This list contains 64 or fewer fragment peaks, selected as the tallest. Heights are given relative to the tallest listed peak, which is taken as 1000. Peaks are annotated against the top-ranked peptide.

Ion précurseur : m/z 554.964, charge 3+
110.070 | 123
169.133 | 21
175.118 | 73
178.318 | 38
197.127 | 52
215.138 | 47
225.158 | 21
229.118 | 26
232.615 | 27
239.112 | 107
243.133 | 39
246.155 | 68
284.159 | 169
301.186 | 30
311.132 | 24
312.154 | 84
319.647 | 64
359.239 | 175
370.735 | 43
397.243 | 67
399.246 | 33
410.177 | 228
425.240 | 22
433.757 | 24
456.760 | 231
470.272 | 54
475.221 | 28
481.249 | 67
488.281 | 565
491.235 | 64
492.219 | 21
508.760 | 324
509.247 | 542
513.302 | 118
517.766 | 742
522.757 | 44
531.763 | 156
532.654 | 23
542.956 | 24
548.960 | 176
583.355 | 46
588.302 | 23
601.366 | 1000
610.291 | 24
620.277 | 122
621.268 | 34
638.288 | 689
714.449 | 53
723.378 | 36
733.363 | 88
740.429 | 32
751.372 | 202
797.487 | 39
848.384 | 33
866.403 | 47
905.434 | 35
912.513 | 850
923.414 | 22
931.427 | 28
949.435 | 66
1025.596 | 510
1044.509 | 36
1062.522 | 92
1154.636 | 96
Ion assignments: y1 +R = 175.118, y2 +A = 246.155, y3 +I = 359.239, y4 +E = 488.281, y5 +I = 601.366, y5²⁺ = 301.186, y6 +I = 714.449, y7 +T(-h2o) = 797.487, y7²⁺ = 399.246, y8 +D = 912.513, y8²⁺ = 456.760, y9 +L = 1025.596, y9²⁺ = 513.302, y10 +E = 1154.636, b2 +HT = 239.112, b4 +GN = 410.177, b5 +V = 509.247, b6 +E = 638.288, b6²⁺ = 319.647, b7 +L = 751.372, b8 +D = 866.403, b9 +T(-h2o) = 949.435, b9²⁺ = 475.221, b10 +I = 1062.522, b10²⁺ = 531.763, b11²⁺ +I = 588.302, y4-H2O = 470.272, y5-H2O = 583.355, b5-H2O = 491.235, b5-NH3 = 492.219, b6-H2O = 620.277, b6-NH3 = 621.268, b6-NH3²⁺ = 311.132, b7-H2O = 733.363, b8-H2O = 848.384, b9-H2O = 931.427, b10-H2O = 1044.509, b10-H2O²⁺ = 522.757, a5 = 481.249, a6 = 610.291, a7 = 723.378, precursor-H2O³⁺ = 548.960, internal-T(-h2o)I-CO = 169.133, internal-T(-h2o)I = 197.127, internal-EL-CO = 215.138, internal-VE = 229.118, internal-EL = 243.133, internal-LDT(-h2o) = 312.154, internal-LDT(-h2o)I = 425.240, immonium H = 110.070
Match: HTGNVELDT(-h2o)IIEIAR
Match confidence: good
Mods: dehydration on T9 | Chemical formula: C72H119N21O24 | Calculated monoisotopic mass: 1661.8737 Da | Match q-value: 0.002

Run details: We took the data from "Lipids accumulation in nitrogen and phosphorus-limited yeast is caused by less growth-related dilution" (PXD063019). The study covers Yarrowia lipolytica and Rhodotorula toruloides. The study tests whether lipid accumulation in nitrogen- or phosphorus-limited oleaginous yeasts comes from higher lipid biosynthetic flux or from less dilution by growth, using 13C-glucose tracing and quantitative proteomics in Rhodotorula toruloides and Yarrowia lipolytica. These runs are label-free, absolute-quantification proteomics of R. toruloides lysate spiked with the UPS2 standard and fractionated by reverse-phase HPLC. Conditions of this sample: strain: IFO0880; material: cells; method: label-free data-dependent acquisition, Orbitrap Fusion Lumos. Protease: trypsin. Peptide fragmentation: HCD.